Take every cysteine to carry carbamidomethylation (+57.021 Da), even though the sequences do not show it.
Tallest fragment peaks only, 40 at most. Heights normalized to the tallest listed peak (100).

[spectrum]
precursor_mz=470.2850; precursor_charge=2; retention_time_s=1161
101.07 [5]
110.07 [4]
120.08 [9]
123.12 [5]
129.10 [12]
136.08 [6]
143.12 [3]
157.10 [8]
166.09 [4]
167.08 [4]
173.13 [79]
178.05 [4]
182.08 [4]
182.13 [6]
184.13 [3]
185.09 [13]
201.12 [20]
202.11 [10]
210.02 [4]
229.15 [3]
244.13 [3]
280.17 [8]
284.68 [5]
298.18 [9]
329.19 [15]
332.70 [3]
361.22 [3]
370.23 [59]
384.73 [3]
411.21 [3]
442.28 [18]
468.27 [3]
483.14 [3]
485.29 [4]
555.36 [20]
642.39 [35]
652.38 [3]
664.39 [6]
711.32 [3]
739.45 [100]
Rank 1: TVPSLLGPR - secure
Calculated mass: 938.5549 Da
Assigned peaks:
y3: 329.19
y4: 442.28
y5: 555.36
y6: 642.39
y7: 739.45
y7(2+): 370.23
b2: 201.12
b3: 298.18
y7-H2O(2+): 361.22
b3-H2O: 280.17
a2: 173.13
internal PS-CO: 157.10
internal PS-H2O: 167.08
internal PS: 185.09

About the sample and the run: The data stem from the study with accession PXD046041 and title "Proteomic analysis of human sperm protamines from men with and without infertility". Species of origin: Homo sapiens. Sample conditions: material: sperm; extract: acid-extracted protamines, gel bands of protamine 1 and 2. The sample was digested using chymotrypsin. Instrument: Orbitrap Fusion Lumos.